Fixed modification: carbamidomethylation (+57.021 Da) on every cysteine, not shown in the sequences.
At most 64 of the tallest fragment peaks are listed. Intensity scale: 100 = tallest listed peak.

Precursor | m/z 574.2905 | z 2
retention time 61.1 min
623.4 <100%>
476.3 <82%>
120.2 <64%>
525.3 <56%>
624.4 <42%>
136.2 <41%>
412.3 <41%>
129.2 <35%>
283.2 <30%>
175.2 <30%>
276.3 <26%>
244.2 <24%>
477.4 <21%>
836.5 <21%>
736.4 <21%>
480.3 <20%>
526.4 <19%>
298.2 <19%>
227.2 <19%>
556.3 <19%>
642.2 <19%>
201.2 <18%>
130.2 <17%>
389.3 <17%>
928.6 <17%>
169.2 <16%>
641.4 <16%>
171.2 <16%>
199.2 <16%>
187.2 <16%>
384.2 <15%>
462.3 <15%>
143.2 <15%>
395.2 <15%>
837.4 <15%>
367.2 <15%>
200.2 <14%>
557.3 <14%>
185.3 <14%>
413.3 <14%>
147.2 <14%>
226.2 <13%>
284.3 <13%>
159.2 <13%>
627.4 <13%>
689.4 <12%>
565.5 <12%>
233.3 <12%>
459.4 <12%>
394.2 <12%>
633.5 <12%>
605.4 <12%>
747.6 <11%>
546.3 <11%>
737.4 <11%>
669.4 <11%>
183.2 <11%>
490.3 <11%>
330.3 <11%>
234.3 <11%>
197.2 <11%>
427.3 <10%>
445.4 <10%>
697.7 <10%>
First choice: (pyro)-QGENLFSITR (very strong)
Calculated mass: 1146.5669 Da
Mass error: -0.4 ppm
Share of listed intensity explained: 50%
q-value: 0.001
Protein match: ShKT domain-containing protein (A0A913YF62)
Residues: 148-157
Organism: Exaiptasia diaphana
Stretches of unproven order: Q1-G2
Ions assigned:
623.4 <100%> "y5"
476.3 <82%> "y4"
120.2 <64%> "Imm-F"
525.3 <56%> "b5"
624.4 <42%> "y5 M+1"
136.2 <41%> "n/a"
412.3 <41%> "b4"
129.2 <35%> "n/a"
283.2 <30%> "n/a"
175.2 <30%> "y1"
276.3 <26%> "y2"
244.2 <24%> "n/a"
477.4 <21%> "y4 M+1"
836.5 <21%> "n/a"
736.4 <21%> "y6"
480.3 <20%> "n/a"
526.4 <19%> "b5 M+1"
298.2 <19%> "b3"
227.2 <19%> "n/a"
556.3 <19%> "n/a"
642.2 <19%> "n/a"
201.2 <18%> "n/a"
130.2 <17%> "n/a"
389.3 <17%> "y3"
928.6 <17%> "n/a"
169.2 <16%> "b2"
641.4 <16%> "n/a"
171.2 <16%> "n/a"
199.2 <16%> "n/a"
187.2 <16%> "n/a"
384.2 <15%> "a4"
462.3 <15%> "n/a"
143.2 <15%> "n/a"
395.2 <15%> "b4-NH3"
837.4 <15%> "n/a"
367.2 <15%> "n/a"
200.2 <14%> "n/a"
557.3 <14%> "n/a"
185.3 <14%> "n/a"
413.3 <14%> "b4 M+1"
147.2 <14%> "n/a"
226.2 <13%> "n/a"
284.3 <13%> "n/a"
159.2 <13%> "n/a"
627.4 <13%> "n/a"
689.4 <12%> "n/a"
565.5 <12%> "prec-H2O++"
233.3 <12%> "n/a"
459.4 <12%> "n/a"
394.2 <12%> "b4-H2O"
633.5 <12%> "n/a"
605.4 <12%> "y5-H2O"
747.6 <11%> "n/a"
546.3 <11%> "n/a"
737.4 <11%> "y6 M+1"
669.4 <11%> "n/a"
183.2 <11%> "n/a"
490.3 <11%> "y8++"
330.3 <11%> "n/a"
234.3 <11%> "n/a"
197.2 <11%> "n/a"
427.3 <10%> "n/a"
445.4 <10%> "n/a"
697.7 <10%> "n/a"

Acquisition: This sample is of Exaiptasia diaphana origin. The sample: material: host tissue fraction (symbionts removed). Digestion enzyme: trypsin. Fragmentation: HCD; instrument: Orbitrap Fusion Lumos. Fragment m/z values are accurate only to about 0.5.